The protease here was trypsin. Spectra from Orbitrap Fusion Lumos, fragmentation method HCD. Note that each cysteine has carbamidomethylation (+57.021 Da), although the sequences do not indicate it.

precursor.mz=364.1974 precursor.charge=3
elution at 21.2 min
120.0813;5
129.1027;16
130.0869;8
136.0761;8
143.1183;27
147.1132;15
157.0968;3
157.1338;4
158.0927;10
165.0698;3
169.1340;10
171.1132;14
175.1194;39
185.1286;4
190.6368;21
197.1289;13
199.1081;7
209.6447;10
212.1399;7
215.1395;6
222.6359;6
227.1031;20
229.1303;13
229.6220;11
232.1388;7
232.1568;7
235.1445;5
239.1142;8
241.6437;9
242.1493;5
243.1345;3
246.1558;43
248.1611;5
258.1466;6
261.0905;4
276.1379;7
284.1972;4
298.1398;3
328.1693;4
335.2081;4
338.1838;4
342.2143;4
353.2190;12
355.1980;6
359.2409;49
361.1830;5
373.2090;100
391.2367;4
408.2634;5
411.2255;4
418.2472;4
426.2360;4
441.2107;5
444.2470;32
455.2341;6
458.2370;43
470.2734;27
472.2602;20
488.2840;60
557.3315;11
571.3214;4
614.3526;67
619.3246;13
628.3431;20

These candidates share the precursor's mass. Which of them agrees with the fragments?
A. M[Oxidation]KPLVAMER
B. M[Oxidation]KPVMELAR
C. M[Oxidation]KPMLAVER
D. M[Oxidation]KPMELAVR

Chosen: B (M[Oxidation]KPVMELAR).

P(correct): 99%
Peak assignments:
- 488.2840: y4
- 359.2409: y3
- 246.1558: y2
- 175.1194: y1
- 470.2734: y4-H2O
- 472.2602: b4
- 229.1303: y2-NH3
- 619.3246: y5
- 158.0927: y1-NH3
- 276.1379: b2
- 212.1399: b2-CH4SO
- 455.2341: b4-NH3
- 408.2634: b4-CH4SO
- 328.1693: int PVM
- 342.2143: y3-NH3
Likely also present: LGLAPEK/2 at m/z 364.22, with y1 147.1132, b2 171.1132, b3 284.1972, y3 373.2090, y4 444.2470, y5 557.3315, y6 614.3526